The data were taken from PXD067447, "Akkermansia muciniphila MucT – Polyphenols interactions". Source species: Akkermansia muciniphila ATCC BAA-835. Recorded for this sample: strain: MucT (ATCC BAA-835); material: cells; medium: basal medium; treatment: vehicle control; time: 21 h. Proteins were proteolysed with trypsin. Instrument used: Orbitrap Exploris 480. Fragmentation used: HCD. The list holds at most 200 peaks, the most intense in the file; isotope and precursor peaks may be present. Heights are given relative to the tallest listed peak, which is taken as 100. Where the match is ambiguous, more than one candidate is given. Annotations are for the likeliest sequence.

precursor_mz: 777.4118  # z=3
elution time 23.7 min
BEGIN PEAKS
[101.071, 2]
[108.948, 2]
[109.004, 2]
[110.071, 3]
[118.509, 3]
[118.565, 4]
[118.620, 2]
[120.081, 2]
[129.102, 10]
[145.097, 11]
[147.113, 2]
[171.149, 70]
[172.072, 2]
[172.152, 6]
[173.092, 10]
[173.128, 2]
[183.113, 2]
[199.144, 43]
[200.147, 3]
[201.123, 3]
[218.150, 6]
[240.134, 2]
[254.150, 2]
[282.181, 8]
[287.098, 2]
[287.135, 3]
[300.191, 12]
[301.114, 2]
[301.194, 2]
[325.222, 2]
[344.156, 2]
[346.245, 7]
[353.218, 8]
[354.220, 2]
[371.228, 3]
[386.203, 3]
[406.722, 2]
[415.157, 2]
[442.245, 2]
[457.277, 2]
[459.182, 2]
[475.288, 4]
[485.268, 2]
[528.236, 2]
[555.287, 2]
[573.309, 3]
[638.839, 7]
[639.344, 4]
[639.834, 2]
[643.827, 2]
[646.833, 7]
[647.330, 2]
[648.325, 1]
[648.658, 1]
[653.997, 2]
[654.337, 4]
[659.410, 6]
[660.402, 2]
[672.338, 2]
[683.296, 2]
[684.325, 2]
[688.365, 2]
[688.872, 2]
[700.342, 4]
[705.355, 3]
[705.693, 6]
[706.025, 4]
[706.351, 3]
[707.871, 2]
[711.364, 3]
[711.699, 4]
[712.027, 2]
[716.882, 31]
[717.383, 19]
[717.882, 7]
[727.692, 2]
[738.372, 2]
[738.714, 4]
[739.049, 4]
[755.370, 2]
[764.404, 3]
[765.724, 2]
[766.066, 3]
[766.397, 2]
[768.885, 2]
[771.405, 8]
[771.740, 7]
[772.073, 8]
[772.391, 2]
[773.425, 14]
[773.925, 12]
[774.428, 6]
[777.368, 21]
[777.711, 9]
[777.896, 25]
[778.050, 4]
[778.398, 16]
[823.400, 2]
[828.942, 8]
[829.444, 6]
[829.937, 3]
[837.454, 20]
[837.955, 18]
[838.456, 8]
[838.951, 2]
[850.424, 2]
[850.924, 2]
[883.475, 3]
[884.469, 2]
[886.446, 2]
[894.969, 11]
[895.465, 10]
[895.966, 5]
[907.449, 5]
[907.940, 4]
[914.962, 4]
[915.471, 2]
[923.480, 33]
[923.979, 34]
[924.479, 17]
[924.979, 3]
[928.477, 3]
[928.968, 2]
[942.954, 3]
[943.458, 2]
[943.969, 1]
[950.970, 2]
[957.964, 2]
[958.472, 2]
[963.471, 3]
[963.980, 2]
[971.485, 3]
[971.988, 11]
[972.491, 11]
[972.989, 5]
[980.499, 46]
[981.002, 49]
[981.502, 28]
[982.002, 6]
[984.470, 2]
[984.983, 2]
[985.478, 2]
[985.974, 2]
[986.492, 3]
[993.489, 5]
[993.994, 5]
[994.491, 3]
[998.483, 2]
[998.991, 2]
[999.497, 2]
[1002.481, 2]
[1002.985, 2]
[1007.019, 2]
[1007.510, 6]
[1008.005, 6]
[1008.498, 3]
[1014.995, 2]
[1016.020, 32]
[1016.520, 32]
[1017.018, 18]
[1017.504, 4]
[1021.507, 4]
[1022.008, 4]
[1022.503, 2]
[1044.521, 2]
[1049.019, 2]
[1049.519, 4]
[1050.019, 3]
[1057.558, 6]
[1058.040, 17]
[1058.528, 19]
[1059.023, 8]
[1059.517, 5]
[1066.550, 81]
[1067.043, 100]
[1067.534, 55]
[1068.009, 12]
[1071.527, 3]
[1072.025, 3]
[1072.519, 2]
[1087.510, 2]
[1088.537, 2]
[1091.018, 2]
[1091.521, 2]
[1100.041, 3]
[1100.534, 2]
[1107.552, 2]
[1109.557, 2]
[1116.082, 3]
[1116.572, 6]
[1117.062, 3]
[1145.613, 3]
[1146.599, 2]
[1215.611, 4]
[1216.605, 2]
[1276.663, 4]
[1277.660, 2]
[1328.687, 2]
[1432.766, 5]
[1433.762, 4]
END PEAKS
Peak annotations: y1 at 147.11, y2 at 218.15, y3 at 346.25, y4 at 475.29, y6 at 659.41, y11 at 1276.66, y11^2 at 638.84, y13 at 1432.77, y13^2 at 716.88, y14^2 at 773.43, y15^2 at 837.45, y16^2 at 894.97, y17^2 at 923.48, y18^2 at 980.50, y19^2 at 1016.02, y20^2 at 1066.55, y20^3 at 711.36, y21^2 at 1116.08, b2 at 199.14, b3 at 300.19, b4 at 371.23, b5 at 485.27, b18^2 at 928.48, y1-H2O at 129.10, y2-NH3 at 201.12, y4-H2O at 457.28, y13-H2O^2 at 707.87, y15-NH3^2 at 828.94, y16-NH3^2 at 886.45, y17-NH3^2 at 914.96, y18-NH3^2 at 971.99, y19-H2O^2 at 1007.02, y19-NH3^2 at 1007.51, b3-H2O at 282.18, b4-H2O at 353.22, b19-NH3^2 at 984.47, a2 at 171.15, precursor-H2O^3 at 771.41, int(TA-CO) at 145.10, int(NG) at 172.07, int(TA) at 173.09, int(NGD) at 287.10, int(TAN) at 287.14, int(GDQ) at 301.11, int(TANG) at 344.16, int(VTAN) at 386.20, int(NGDQ) at 415.16, Q immonium at 101.07, a2 13C at 172.15, b2 13C at 200.15, b3 13C at 301.19, b4-H2O 13C at 354.22, y11^2 13C at 639.34, y20^3 13C at 711.70, y13^2 13C at 717.38, y13^2 13C2 at 717.88, precursor-H2O^3 13C at 771.74, precursor-H2O^3 13C2 at 772.07, y14^2 13C at 773.93, y14^2 13C2 at 774.43, y15-NH3^2 13C at 829.44, y15^2 13C at 837.96, y15^2 13C2 at 838.46, y15^2 13C3 at 838.95, y16^2 13C at 895.47, y16^2 13C2 at 895.97, y17-NH3^2 13C at 915.47, y17^2 13C at 923.98, y17^2 13C2 at 924.48, y17^2 13C3 at 924.98, y18-NH3^2 13C at 972.49, y18-NH3^2 13C2 at 972.99, y18^2 13C at 981.00, y18^2 13C2 at 981.50, y18^2 13C3 at 982.00, y19-NH3^2 13C at 1008.01, y19-NH3^2 13C2 at 1008.50, y19^2 13C at 1016.52, y19^2 13C2 at 1017.02, y20^2 13C at 1067.04, y11 13C at 1277.66, y13 13C at 1433.76
Match: VVTANGDQLGVMNTRDALEKAK (prob. 99%)
Formula: C97H168N30O34S; Precursor error: +3.2 ppm; Share of listed intensity explained: 68%; Backbone bonds with an ion: 15 of 21; Protein's organism: Akkermansia muciniphila; Neutral mass: 2329.214 Da; Residues the ladder does not order: G10-V11, M12-D16, A17-L18